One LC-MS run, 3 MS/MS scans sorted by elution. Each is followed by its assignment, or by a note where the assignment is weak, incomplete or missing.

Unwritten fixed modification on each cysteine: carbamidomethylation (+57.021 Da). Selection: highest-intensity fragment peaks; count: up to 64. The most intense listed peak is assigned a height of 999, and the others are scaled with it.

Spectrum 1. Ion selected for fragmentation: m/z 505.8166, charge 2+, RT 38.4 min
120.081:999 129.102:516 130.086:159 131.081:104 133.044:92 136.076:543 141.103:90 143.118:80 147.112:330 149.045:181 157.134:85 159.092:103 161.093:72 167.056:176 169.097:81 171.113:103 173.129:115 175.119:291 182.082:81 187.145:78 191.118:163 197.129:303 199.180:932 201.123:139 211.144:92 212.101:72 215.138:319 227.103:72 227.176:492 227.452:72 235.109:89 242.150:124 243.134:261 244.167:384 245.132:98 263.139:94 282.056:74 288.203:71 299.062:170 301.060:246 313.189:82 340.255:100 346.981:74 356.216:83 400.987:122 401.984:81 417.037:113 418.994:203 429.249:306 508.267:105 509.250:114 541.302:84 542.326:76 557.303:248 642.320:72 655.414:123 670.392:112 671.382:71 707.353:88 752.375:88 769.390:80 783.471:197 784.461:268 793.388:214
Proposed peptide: LLEIAQVPK
Reliability: likely, 75%
Peak annotations: 129.10 -> y1-H2O+, 130.09 -> y1-NH3+, 147.11 -> y1+, 199.18 -> a2+, 227.18 -> b2+, 244.17 -> y2+, 313.19 -> internal-IAQ, 356.22 -> b3+, 542.33 -> y5+, 655.41 -> y6+, 784.46 -> y7+

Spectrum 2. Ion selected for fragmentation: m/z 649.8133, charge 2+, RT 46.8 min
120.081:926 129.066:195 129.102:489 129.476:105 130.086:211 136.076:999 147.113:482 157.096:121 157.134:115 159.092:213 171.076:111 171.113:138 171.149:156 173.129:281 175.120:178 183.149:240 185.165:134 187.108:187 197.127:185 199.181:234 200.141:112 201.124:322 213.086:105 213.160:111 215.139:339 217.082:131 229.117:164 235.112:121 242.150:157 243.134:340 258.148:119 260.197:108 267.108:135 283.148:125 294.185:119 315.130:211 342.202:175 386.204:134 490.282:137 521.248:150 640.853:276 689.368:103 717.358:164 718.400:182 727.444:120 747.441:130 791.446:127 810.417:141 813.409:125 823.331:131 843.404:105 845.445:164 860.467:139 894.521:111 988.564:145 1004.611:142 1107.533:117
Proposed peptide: unknown

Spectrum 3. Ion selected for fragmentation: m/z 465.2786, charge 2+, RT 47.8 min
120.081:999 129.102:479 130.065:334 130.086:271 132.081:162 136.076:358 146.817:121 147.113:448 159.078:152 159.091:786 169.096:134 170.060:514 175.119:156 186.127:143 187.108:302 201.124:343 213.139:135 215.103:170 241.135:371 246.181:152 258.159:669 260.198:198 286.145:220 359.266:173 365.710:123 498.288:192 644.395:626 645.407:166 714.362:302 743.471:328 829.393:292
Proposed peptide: not identified

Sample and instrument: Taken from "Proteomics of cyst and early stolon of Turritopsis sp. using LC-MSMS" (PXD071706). Experimental condition: organism: Turritopsis sp; material: early stolon; treatment: mechanical injury. The digest was prepared with trypsin. Fragmentation by HCD; spectra measured on LTQ Orbitrap.